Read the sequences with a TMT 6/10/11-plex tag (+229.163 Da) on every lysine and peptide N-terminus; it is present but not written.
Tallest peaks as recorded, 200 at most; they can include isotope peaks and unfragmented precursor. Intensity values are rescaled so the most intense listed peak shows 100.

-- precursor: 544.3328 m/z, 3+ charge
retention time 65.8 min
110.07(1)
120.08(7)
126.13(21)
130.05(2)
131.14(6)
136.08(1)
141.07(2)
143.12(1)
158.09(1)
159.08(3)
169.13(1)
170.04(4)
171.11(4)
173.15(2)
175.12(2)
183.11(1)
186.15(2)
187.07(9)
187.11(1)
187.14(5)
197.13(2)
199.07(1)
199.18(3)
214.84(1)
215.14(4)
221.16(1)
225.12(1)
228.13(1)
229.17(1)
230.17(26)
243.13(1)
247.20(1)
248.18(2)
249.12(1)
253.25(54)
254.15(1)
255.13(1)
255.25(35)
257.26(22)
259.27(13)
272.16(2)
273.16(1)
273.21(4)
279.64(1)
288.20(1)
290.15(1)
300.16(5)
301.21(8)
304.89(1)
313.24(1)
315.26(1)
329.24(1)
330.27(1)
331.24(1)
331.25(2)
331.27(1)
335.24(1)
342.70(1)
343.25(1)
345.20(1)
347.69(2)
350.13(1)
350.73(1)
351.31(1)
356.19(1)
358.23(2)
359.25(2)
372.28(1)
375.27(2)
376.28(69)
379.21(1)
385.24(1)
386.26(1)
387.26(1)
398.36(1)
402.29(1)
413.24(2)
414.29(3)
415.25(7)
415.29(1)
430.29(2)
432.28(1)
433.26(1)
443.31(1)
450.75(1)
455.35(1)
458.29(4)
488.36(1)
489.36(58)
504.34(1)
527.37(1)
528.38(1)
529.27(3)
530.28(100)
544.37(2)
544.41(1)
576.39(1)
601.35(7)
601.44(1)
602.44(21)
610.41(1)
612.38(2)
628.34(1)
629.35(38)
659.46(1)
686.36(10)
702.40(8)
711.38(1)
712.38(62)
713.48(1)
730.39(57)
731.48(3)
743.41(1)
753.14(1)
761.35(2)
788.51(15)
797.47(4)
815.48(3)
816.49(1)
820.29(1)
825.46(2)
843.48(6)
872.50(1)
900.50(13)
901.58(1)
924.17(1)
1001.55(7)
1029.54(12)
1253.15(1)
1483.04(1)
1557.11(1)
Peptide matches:
1. AGGDVTLGELLK, confident
Mods: only the fixed ones | Formula: C67[13C]8H129N15[15N]2O22 | Calculated monoisotopic mass: 1629.9707 Da | Mass error: +3.6 ppm | Bonds covered: 11 of 11 | From protein: Phospholipase D (KIW84_077038, A0A9D5A072) | Order not shown by the fragments: none
Assignments: reporter ion = 126.13, reporter ion = 131.14, LG-CO internal = 143.12, GE-CO internal = 159.08, LG internal = 171.11, GE internal = 187.07, TL-CO internal = 187.14, TL-H2O internal = 197.13, TL internal = 215.14, EL-H2O internal = 225.12, cleaved tag = 230.17, EL internal = 243.13, TLG-H2O internal = 254.15, TLG internal = 272.16, TLG internal iso1 = 273.16, a1 = 273.21, LGE internal = 300.16, b1 = 301.21, b2 = 358.23, y1-NH3 = 359.25, y1 = 376.28, a3 = 387.26, LGEL internal = 413.24, b3 = 415.25, y2 = 489.36, b4 = 530.28, a5 = 601.35, y3 = 602.44, b5 = 629.35, a6 = 702.40, b6-H2O = 712.38, y4-H2O = 713.48, b6 = 730.39, y4 = 731.48, y5 = 788.51, a7 = 815.48, a7 iso1 = 816.49, b7-H2O = 825.46, b7 = 843.48, b8 = 900.50, y6 = 901.58, a9 = 1001.55, b9 = 1029.54

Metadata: The sample was obtained from Lathyrus oleraceus subsp. oleraceus. Sample details: material: seed protein isolate. Digestion protease: trypsin. MS instrument: Q Exactive.